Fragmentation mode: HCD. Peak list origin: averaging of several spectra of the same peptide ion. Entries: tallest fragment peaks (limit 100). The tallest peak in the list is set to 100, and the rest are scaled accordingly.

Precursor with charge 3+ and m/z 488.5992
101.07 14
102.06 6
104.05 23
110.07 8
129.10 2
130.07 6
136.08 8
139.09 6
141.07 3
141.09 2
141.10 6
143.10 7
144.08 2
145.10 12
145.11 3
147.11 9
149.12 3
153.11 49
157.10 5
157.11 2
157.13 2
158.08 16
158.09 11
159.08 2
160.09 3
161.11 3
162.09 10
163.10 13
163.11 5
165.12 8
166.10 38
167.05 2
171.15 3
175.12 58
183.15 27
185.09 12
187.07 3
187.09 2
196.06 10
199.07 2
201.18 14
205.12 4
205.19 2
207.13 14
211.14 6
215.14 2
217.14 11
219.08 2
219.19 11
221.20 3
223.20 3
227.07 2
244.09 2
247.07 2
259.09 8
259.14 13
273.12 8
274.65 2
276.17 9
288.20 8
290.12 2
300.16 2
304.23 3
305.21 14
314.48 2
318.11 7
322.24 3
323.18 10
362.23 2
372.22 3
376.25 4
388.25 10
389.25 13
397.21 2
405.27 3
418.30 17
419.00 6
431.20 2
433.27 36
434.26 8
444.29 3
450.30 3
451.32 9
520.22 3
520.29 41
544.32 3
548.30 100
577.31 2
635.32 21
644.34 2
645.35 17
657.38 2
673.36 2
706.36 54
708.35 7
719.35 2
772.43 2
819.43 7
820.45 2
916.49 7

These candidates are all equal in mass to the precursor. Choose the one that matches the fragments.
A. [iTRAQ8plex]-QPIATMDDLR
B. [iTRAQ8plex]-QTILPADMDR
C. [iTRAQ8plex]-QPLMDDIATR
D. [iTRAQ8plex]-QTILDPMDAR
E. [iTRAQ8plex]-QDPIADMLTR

E; [iTRAQ8plex]-QDPIADMLTR. Tally of matched b and y ions: 3 for A, 2 for B, 3 for C, 2 for D and 11 for E.

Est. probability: 99%
Fragment ions: 175.12: y1+, 276.17: y2+, 389.25: y3+, 520.29: y4+, 635.32: y5+, 706.36: y6+, 819.43: y7+, 916.49: y8+, 433.27: b1+, 548.30: b2+, 645.35: b3+, 157.11: y1-H2O+, 158.09: y1-NH3+, 259.14: y2-NH3+, 372.22: y3-NH3+, 405.27: a1+, 159.08: int. AD-CO, 183.15: int. PI-CO, 187.07: int. AD, 211.14: int. PI, 215.14: int. LT, 219.08: int. DM-CO, 247.07: int. DM, 300.16: int. IAD, 318.11: int. ADM, 397.21: int. DPIA, 431.20: int. IADM, 101.07: immonium Q, 104.05: immonium M, 305.21: intact tag, 820.45: y7+ 13C